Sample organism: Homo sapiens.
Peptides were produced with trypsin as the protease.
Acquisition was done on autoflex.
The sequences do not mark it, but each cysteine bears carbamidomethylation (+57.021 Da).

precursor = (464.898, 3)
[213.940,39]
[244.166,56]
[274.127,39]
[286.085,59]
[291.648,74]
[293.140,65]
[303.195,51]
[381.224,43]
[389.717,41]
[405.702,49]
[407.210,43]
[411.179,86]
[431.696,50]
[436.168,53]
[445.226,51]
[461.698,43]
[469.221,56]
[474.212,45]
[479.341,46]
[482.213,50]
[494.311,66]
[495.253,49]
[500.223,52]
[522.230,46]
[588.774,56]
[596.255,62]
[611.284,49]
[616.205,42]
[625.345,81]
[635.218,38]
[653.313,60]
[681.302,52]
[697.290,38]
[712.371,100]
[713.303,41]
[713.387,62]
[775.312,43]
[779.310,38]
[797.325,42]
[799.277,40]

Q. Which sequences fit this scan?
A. CLHQAASMIHPK
Certainty: 99%

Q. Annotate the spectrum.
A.
y2	244.17
b2	274.13
y3	381.22
b3	411.18
int(SMIH)	469.22
y4	494.31
y5	625.35
a6	653.31
b6	681.30
y6	712.37

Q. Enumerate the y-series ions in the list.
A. y2, y3, y4, y5 and y6.